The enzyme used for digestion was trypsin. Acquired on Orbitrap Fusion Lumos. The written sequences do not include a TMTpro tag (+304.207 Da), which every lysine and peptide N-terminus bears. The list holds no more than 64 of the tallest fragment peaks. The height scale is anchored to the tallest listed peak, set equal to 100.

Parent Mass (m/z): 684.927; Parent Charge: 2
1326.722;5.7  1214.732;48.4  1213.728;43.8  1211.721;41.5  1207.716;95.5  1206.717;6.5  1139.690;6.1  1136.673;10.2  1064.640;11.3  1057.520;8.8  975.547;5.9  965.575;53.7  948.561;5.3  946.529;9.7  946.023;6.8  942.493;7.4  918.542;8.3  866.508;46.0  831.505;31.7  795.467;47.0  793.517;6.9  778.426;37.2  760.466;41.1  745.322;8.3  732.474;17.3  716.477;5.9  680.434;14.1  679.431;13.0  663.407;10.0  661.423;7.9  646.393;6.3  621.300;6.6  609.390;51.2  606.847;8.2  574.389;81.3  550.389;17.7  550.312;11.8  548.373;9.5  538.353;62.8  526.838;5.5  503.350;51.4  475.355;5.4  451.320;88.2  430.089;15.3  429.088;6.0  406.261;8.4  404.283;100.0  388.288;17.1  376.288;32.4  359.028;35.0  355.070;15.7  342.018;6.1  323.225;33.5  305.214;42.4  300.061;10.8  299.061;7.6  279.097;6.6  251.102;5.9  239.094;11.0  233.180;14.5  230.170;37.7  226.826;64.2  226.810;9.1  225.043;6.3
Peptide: VVAWASK
Assignment confidence: very high, 99%
Other contenders: none in contention
Theoretical neutral mass: 1367.8422 Da
Explained intensity: 49%
Bonds covered: 6 of 6
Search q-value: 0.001
Precursor neutral mass: 1367.839 Da
Fragment assignments:
| m/z | ion |
|---|---|
| 404.283 | b1+ |
| 451.320 | y1+ |
| 574.389 | b3+ |
| 538.353 | y2+ |
| 965.575 | y6+ |
| 503.350 | b2+ |
| 609.390 | y3+ |
| 795.467 | y4+ |
| 866.508 | y5+ |
| 305.214 | tag ion |
| 760.466 | b4+ |
| 376.288 | a1+ |
| 831.505 | b5+ |
| 732.474 | a4+ |
| 918.542 | b6+ |
| 475.355 | a2+ |